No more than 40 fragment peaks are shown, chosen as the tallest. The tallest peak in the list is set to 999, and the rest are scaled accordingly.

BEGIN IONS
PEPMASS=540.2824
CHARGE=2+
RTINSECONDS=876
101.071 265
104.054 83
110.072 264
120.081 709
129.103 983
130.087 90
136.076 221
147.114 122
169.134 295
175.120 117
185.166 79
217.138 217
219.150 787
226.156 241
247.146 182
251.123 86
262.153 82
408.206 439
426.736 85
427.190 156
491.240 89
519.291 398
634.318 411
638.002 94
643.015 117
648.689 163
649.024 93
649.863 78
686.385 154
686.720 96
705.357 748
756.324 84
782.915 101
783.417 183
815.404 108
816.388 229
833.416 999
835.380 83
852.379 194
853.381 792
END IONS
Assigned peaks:
* 175.120 = y1 +R
* 262.153 = y2 +S
* 519.291 = y5 +GSL
* 634.318 = y6 +D
* 705.357 = y7 +A
* 833.416 = y8 +Q
* 247.146 = b2 +FV
* 815.404 = y8-H2O
* 816.388 = y8-NH3
* 408.206 = y8-H2O++
* 219.150 = a2
* 101.071 = Imm-Q
* 120.081 = Imm-F
Sequence: FVQADGSLSR
Posterior probability: 99%
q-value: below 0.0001 | From protein: Sensory/regulatory protein RpfC (Dvul_2265, A0A0H3AAB0) | Position in protein: 348-357 | Taxon: Nitratidesulfovibrio vulgaris | Neutral mass: 1078.550 Da

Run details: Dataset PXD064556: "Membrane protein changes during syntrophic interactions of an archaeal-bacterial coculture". The study covers Nitratidesulfovibrio vulgaris str. Hildenborough and Methanococcus maripaludis S2. Protease for the digest: trypsin. Instrument: Orbitrap Exploris 480, HCD.